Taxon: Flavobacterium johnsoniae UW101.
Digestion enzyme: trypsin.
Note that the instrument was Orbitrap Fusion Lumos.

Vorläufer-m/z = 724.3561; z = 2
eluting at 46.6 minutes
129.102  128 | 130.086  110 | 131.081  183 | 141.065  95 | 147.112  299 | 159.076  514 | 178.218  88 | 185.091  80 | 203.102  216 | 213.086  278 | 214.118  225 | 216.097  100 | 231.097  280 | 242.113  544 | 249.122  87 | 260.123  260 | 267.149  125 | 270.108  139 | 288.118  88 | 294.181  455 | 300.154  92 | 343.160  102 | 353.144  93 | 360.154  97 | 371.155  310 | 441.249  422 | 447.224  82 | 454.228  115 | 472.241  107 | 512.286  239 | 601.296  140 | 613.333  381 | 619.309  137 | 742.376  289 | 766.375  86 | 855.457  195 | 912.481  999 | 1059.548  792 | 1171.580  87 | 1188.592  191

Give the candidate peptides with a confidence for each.
- TGTEFGLETAFFK (near certain, 99%)

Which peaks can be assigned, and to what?
129.102 (y1-H2O), 130.086 (y1-NH3), 131.081 (a2), 141.065 (b2-H2O), 147.112 (y1), 159.076 (b2), 203.102 (internal TE-CO), 213.086 (internal TE-H2O), 231.097 (internal TE), 242.113 (b3-H2O), 260.123 (b3), 270.108 (internal GTE-H2O), 288.118 (internal GTE), 294.181 (y2), 300.154 (internal GLE), 371.155 (b4-H2O), 441.249 (y3), 447.224 (internal EFGL), 512.286 (y4), 613.333 (y5), 742.376 (y6), 855.457 (y7), 912.481 (y8), 1059.548 (y9), 1188.592 (y10)

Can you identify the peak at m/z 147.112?
The peak at m/z 147.112 is assigned to y1, which represents the last residue (K), charge 1+.